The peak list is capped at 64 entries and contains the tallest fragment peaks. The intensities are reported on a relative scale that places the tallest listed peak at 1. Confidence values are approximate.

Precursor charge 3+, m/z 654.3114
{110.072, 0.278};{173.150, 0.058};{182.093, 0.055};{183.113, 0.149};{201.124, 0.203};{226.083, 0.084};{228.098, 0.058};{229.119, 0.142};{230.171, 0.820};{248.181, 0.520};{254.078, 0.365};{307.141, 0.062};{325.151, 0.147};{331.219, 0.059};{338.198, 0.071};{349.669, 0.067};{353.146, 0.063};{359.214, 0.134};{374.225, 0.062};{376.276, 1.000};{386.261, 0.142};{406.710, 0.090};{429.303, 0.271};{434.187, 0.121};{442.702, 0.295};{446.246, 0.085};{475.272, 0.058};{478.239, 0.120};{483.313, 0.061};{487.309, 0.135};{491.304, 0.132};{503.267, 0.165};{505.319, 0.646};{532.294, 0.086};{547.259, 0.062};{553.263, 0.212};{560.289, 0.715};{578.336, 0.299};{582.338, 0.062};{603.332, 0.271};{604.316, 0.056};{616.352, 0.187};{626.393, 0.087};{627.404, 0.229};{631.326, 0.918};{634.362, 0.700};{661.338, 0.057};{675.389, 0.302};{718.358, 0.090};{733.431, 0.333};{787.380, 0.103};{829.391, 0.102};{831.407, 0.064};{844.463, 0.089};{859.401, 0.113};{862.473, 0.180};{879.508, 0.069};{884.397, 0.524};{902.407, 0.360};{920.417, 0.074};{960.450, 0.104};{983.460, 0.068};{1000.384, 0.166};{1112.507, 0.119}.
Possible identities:
1. [+229.1629]-Q[+0.9840]SNASS[+79.9663]DVEVEEK[+229.1629]	90%
2. [+229.1629]-Q[+0.9840]SNAS[+79.9663]SDVEVEEK[+229.1629]	10%
Modified residues: a TMT 6/10/11-plex tag on the N-terminus, deamidation on Q1, phosphorylation on S6 and a TMT 6/10/11-plex tag on K13
Elemental formula: C72[13C]8H132N17[15N]2O35P
Monoisotopic mass: 1959.9080 Da
Precursor error: +2.2 ppm
Share of listed intensity explained: 55%
Bonds covered: 11 of 12
Protein match: PC4 and SFRS1-interacting protein (Psip1, Q99JF8)
Residues: 101-113
Species: Mus musculus
Fragment matches (best match):
mz,ion
376.28,y1
505.32,y2
634.36,y3
733.43,y4
862.47,y5
359.21,b1
446.25,b2
560.29,b3
631.33,b4
718.36,b5
1000.38,b7
487.31,y2-H2O
616.35,y3-H2O
844.46,y5-H2O
787.38,b6-H3PO4
902.41,b7-H3PO4
331.22,a1
532.29,a3
603.33,a4
201.12,VE-CO internal
229.12,VE internal
230.17,intact tag

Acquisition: The sample was taken from Mus musculus.